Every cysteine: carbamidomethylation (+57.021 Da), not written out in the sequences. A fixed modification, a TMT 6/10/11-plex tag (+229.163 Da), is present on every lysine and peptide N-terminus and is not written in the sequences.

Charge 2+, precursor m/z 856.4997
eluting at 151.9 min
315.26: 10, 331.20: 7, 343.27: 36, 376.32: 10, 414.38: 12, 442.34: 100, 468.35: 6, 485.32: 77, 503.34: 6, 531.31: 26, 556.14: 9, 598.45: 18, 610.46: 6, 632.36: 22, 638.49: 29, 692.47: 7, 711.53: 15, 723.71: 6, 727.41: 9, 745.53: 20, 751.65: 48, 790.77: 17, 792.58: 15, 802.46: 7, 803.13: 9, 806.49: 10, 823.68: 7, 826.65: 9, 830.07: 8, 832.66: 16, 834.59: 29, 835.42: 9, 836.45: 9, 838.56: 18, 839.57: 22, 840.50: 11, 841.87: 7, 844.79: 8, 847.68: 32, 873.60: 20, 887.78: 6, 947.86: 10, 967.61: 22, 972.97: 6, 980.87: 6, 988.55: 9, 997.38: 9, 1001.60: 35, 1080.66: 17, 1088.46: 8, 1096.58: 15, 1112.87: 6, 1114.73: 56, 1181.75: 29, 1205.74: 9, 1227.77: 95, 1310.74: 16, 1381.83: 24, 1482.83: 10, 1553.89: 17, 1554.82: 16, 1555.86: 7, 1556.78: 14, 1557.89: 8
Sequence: TAETLQQLLPGVGR - very strong, 99%
Molecular formula: C72[13C]4H131N20[15N]O23; Precursor error: +1.0 ppm; Bonds covered: 8 of 13; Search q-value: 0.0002; Source protein: Adenine DNA glycosylase (MUTYH, Q9UIF7)
Marked peaks:
315.26: 10 n/a, 331.20: 7 n/a, 343.27: 36 n/a, 376.32: 10 n/a, 414.38: 12 n/a, 442.34: 100 n/a, 468.35: 6 y5-NH3, 485.32: 77 y5, 503.34: 6 a3, 531.31: 26 b3, 556.14: 9 n/a, 598.45: 18 y6, 610.46: 6 n/a, 632.36: 22 b4, 638.49: 29 n/a, 692.47: 7 n/a, 711.53: 15 y7, 723.71: 6 n/a, 727.41: 9 b5-H2O, 745.53: 20 b5, 751.65: 48 n/a, 790.77: 17 n/a, 792.58: 15 n/a, 802.46: 7 n/a, 803.13: 9 n/a, 806.49: 10 n/a, 823.68: 7 n/a, 826.65: 9 n/a, 830.07: 8 n/a, 832.66: 16 n/a, 834.59: 29 n/a, 835.42: 9 n/a, 836.45: 9 n/a, 838.56: 18 n/a, 839.57: 22 y8, 840.50: 11 y8 M+1, 841.87: 7 n/a, 844.79: 8 n/a, 847.68: 32 p-H2O++, 873.60: 20 b6, 887.78: 6 n/a, 947.86: 10 n/a, 967.61: 22 y9, 972.97: 6 n/a, 980.87: 6 n/a, 988.55: 9 n/a, 997.38: 9 n/a, 1001.60: 35 b7, 1080.66: 17 y10, 1088.46: 8 n/a, 1096.58: 15 b8-H2O, 1112.87: 6 n/a, 1114.73: 56 b8, 1181.75: 29 y11, 1205.74: 9 n/a, 1227.77: 95 b9, 1310.74: 16 y12, 1381.83: 24 y13 or b11, 1482.83: 10 n/a, 1553.89: 17 n/a, 1554.82: 16 n/a, 1555.86: 7 n/a, 1556.78: 14 n/a, 1557.89: 8 n/a

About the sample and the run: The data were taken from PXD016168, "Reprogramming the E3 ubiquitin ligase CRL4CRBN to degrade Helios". The sample originates from Homo sapiens. Recorded for this sample: run type: fraction series; strain: Jurkat; material: cells; health: T-cell acute lymphoblastic leukemia cell line; time: 4 hours; tmt channels: vehicle (DMSO) x3, ALV1 1 µM, ALV2 1 µM; fraction: 22. The protease used was trypsin. Which instrument and fragmentation? Orbitrap Fusion Lumos and CID. Fragment m/z values are accurate only to about 0.5.